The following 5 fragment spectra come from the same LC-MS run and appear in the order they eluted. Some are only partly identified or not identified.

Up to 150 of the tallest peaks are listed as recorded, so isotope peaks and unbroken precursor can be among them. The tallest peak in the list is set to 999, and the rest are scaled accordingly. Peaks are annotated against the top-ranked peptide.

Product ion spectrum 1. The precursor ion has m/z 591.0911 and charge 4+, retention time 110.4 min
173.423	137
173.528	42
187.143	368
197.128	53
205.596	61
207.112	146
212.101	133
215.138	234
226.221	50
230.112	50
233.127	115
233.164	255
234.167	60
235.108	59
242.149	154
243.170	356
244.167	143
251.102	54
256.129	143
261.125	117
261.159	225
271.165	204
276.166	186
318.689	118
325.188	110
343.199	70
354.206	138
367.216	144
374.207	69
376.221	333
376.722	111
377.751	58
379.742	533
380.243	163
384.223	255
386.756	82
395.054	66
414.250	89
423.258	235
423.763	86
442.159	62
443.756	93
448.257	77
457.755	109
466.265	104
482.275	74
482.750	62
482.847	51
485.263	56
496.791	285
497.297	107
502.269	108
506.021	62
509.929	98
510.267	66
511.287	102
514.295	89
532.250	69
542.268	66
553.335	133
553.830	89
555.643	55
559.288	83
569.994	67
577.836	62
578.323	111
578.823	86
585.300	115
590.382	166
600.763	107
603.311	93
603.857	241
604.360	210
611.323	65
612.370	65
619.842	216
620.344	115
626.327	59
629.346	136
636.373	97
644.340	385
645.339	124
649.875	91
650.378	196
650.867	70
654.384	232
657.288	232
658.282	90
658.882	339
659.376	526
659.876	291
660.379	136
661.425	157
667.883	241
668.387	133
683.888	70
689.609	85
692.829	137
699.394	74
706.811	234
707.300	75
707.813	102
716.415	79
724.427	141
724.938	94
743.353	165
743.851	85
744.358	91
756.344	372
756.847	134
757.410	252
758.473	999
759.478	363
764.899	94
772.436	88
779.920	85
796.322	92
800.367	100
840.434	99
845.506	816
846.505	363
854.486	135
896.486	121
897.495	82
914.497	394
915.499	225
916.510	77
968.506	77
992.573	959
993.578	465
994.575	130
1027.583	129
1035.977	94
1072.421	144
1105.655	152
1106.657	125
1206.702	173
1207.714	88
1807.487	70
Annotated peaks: 661.425 = y6, 758.473 = y7, 379.742 = y7^2+, 845.506 = y8, 423.258 = y8^2+, 992.573 = y9, 496.791 = y9^2+, 1105.655 = y10, 1206.702 = y11, 603.857 = y11^2+, 667.883 = y12^2+, 724.427 = y13^2+, 854.486 = y15^2+, 569.994 = y15^3+, 553.335 = b5, 654.384 = b6, 376.221 = b7^2+, 914.497 = b8, 457.755 = b8^2+, 1027.583 = b9, 514.295 = b9^2+, 578.323 = b10^2+, 414.250 = y8-H2O^2+, 658.882 = y12-H2O^2+, 659.376 = y12-NH3^2+, 636.373 = b6-H2O, 318.689 = b6-H2O^2+, 367.216 = b7-H2O^2+, 896.486 = b8-H2O, 619.842 = b11-H2O^2+, 187.143 = int TI-CO, 197.128 = int TI-H2O, 207.112 = int FS-CO, 212.101 = int QT-H2O, 215.138 = int TI, 230.112 = int QT, 233.127 = int PY-CO, 233.164 = int IF-CO, 235.108 = int FS, 242.149 = int IQ, 256.129 = int PGT, 261.125 = int PY, 261.159 = int IF, 325.188 = int IQT-H2O, 343.199 = int IQT, 374.207 = int PYI, 502.269 = int PYIQ, 603.311 = int PYIQT, 612.370 = int PATTLK, 234.167 = int IF-CO 13C, 376.722 = b7^2+ 13C, 380.243 = y7^2+ 13C, 423.763 = y8^2+ 13C, 497.297 = y9^2+ 13C, 578.823 = b10^2+ 13C, 604.360 = y11^2+ 13C, 620.344 = b11-H2O^2+ 13C, 659.876 = y12-NH3^2+ 13C, 660.379 = y12-NH3^2+ 13C2, 668.387 = y12^2+ 13C, 759.478 = y7 13C, 846.505 = y8 13C, 897.495 = b8-H2O 13C, 915.499 = b8 13C, 916.510 = b8 13C2, 993.578 = y9 13C, 994.575 = y9 13C2, 1106.657 = y10 13C, 1207.714 = y11 13C
Matches:
  LVK[Carboxymethyl]PGTPYIQTIFSPATTLKK (confidence 50%)
Observed mass: 2360.335 Da

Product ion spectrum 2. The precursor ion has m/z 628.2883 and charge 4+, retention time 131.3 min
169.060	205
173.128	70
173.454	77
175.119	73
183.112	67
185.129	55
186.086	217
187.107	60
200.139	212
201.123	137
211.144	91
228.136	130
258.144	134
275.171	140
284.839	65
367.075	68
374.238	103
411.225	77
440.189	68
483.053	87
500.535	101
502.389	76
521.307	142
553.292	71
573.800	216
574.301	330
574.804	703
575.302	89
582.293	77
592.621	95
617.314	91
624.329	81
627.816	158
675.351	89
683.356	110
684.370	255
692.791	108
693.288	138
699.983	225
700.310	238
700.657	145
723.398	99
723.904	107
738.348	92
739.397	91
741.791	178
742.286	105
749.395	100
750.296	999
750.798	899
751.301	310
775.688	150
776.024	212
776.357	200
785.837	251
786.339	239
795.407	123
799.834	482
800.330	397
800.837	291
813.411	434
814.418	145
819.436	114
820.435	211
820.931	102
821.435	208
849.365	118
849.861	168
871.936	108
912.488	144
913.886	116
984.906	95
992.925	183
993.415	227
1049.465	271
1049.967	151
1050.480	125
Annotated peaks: 275.171 = y2, 374.238 = y3, 521.307 = y4, 684.370 = y5, 813.411 = y6, 912.488 = y7, 992.925 = y16^2+, 1049.465 = y17^2+, 699.983 = y17^3+, 775.688 = y19^3+, 186.086 = b2, 692.791 = b12^2+, 750.296 = b13^2+, 799.834 = b14^2+, 849.365 = b15^2+, 913.886 = b16^2+, 258.144 = y2-NH3, 795.407 = y6-H2O, 169.060 = b2-NH3, 741.791 = b13-NH3^2+, 200.139 = int NI-CO, 228.136 = int NI, 693.288 = b12^2+ 13C, 742.286 = b13-NH3^2+ 13C, 750.798 = b13^2+ 13C, 751.301 = b13^2+ 13C2, 776.024 = y19^3+ 13C, 776.357 = y19^3+ 13C2, 800.330 = b14^2+ 13C, 800.837 = b14^2+ 13C2, 814.418 = y6 13C, 849.861 = b15^2+ 13C, 1049.967 = y17^2+ 13C
Matches:
  GQNILGYNHYADDVVEYFVQK, carrying a calcium ion in place of two protons (+37.947 Da) at an undetermined site (confidence 90%)
Observed mass: 2509.124 Da

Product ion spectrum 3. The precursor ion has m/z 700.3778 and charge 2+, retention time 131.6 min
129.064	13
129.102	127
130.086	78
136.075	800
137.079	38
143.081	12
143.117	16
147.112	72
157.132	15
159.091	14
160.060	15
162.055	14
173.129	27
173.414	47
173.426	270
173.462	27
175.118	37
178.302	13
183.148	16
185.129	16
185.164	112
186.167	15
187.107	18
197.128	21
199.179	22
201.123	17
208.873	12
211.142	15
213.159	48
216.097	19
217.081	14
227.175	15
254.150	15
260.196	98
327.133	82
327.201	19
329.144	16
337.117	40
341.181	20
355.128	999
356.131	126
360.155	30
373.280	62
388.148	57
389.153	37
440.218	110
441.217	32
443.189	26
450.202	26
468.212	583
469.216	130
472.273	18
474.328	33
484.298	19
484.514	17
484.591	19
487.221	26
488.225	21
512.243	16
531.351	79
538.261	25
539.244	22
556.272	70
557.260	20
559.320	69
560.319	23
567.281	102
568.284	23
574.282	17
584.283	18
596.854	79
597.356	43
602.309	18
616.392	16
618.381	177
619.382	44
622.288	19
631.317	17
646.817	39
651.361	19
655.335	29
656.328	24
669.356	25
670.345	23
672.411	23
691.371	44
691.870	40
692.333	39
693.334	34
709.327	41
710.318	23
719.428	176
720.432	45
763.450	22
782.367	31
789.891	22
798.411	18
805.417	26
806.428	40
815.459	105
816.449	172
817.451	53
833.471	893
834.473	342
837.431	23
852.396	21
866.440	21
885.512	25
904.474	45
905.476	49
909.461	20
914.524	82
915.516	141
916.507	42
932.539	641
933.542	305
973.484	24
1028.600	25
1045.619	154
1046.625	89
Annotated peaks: 147.112 = y1, 260.196 = y2, 373.280 = y3, 474.328 = y4, 531.351 = y5, 618.381 = y6, 719.428 = y7, 833.471 = y8, 932.539 = y9, 1045.619 = y10, 355.128 = b2, 468.212 = b3, 567.281 = b4, 782.367 = b6, 129.102 = y1-H2O, 130.086 = y1-NH3, 815.459 = y8-H2O, 816.449 = y8-NH3, 914.524 = y9-H2O, 915.516 = y9-NH3, 1028.600 = y10-NH3, 337.117 = b2-H2O, 450.202 = b3-H2O, 327.133 = a2, 440.218 = a3, 691.371 = parent-H2O^2+, 185.164 = int LV-CO, 199.179 = int IL-CO, 213.159 = int LV, 216.097 = int NT, 227.175 = int IL, 327.201 = int LVN, 136.075 = immonium Y, 137.079 = immonium Y 13C, 186.167 = int LV-CO 13C, 356.131 = b2 13C, 469.216 = b3 13C, 568.284 = b4 13C, 619.382 = y6 13C, 691.870 = parent-H2O^2+ 13C, 720.432 = y7 13C, 817.451 = y8-NH3 13C, 834.473 = y8 13C, 933.542 = y9 13C, 1046.625 = y10 13C
Matches:
  [Formyl]-YYLVNTSGTILK (confidence 85%)
Protein match: Cell wall-binding repeat protein (CLOSTASPAR_06705, C0DBP8)
Observed mass: 1398.741 Da
Order not fixed by the main ion series: Y1-Y2

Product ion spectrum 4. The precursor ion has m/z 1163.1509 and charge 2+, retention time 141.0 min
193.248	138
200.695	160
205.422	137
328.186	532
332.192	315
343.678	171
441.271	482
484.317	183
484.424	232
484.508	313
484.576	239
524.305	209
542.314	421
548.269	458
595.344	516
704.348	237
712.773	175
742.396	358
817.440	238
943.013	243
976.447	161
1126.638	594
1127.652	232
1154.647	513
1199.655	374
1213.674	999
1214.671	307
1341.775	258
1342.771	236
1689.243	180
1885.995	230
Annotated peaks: 332.192 = y4, 548.269 = y6, 704.348 = y8, 817.440 = y9, 1126.638 = y12, 1213.674 = y13, 1341.775 = y14, 943.013 = y19^2+, 328.186 = b3, 441.271 = b4, 542.314 = b5, 742.396 = b7, 1199.655 = b11, 524.305 = b5-H2O, 595.344 = b6-H2O, 1154.647 = parent-NH3^2+, 1214.671 = y13 13C, 1342.771 = y14 13C
Matches:
  [Formyl]-SVLLTAEELKSPVILGVSEGAGK (confidence 90%)
Observed mass: 2324.287 Da
Order not fixed by the main ion series: S1-L3, A6-E7, E8-L9, P12-I14, G16-V17, S18-E19, G20-K23

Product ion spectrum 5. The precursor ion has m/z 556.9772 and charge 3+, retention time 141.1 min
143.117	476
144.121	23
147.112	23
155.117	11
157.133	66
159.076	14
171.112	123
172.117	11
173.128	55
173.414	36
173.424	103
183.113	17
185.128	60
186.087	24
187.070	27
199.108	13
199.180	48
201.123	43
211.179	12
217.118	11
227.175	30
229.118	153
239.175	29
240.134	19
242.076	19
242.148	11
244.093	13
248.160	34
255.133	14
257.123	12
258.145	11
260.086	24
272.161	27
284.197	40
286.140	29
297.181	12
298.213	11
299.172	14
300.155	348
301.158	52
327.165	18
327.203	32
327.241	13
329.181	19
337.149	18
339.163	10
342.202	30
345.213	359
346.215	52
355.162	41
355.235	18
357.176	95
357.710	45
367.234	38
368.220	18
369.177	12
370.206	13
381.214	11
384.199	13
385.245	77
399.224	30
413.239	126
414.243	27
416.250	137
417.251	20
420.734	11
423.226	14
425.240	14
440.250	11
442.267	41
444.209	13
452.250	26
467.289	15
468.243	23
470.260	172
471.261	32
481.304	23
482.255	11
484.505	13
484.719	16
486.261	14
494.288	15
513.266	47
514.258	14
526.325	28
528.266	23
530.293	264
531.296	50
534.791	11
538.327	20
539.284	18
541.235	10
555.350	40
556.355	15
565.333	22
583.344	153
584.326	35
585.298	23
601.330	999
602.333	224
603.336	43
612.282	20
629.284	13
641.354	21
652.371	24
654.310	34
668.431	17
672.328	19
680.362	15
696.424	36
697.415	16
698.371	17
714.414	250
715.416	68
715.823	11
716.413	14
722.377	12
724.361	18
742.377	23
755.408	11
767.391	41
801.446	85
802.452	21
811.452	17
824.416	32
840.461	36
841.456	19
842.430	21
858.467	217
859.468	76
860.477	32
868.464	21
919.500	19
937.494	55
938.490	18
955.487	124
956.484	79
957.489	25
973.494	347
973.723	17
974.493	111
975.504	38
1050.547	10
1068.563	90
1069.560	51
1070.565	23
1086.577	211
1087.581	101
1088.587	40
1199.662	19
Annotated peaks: 147.112 = y1, 248.160 = y2, 345.213 = y3, 416.250 = y4, 530.293 = y5, 601.330 = y6, 714.414 = y7, 357.710 = y7^2+, 801.446 = y8, 858.467 = y9, 973.494 = y10, 1086.577 = y11, 1199.662 = y12, 171.112 = b2, 284.197 = b3, 399.224 = b4, 470.260 = b5, 583.344 = b6, 696.424 = b7, 811.452 = b8, 327.203 = y3-H2O, 513.266 = y5-NH3, 840.461 = y9-H2O, 420.734 = y9-H2O^2+, 955.487 = y10-H2O, 1068.563 = y11-H2O, 534.791 = y11-H2O^2+, 381.214 = b4-H2O, 452.250 = b5-H2O, 565.333 = b6-H2O, 937.494 = b10-H2O, 143.117 = a2, 442.267 = a5, 555.350 = a6, 668.431 = a7, 157.133 = int AI-CO, 159.076 = int DA-CO, 173.128 = int SI-CO, 183.113 = int SI-H2O, 185.128 = int AI, 186.087 = int AN, 187.070 = int DA, 199.108 = int PT, 199.180 = int II-CO, 201.123 = int SI, 227.175 = int II, 229.118 = int ID, 240.134 = int GSI-H2O, 242.076 = int DGS-H2O, 257.123 = int ANA, 258.145 = int GSI, 260.086 = int DGS, 272.161 = int SIA, 286.140 = int LDG, 298.213 = int AIL, 299.172 = int IAN, 300.155 = int IDA, 329.181 = int GSIA, 342.202 = int IID, 370.206 = int IANA, 413.239 = int IIDA, 144.121 = a2 13C, 172.117 = b2 13C, 301.158 = int IDA 13C, 346.215 = y3 13C, 414.243 = int IIDA 13C, 417.251 = y4 13C, 471.261 = b5 13C, 531.296 = y5 13C, 556.355 = a6 13C, 602.333 = y6 13C, 603.336 = y6 13C2, 715.416 = y7 13C, 716.413 = y7 13C2, 802.452 = y8 13C, 859.468 = y9 13C, 860.477 = y9 13C2, 938.490 = b10-H2O 13C, 956.484 = y10-H2O 13C, 957.489 = y10-H2O 13C2, 974.493 = y10 13C, 975.504 = y10 13C2, 1069.560 = y11-H2O 13C, 1070.565 = y11-H2O 13C2, 1087.581 = y11 13C, 1088.587 = y11 13C2
Matches:
  GIIDAILDGSIANAPTK (confidence 75%)
Observed mass: 1667.910 Da

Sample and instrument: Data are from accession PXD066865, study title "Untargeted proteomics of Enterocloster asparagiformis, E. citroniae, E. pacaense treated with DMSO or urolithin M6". Experimental condition: material: cell lysate; treatment: vehicle (DMSO); time: 4 h. The peptides result from digestion with trypsin. Instrument = Orbitrap Fusion.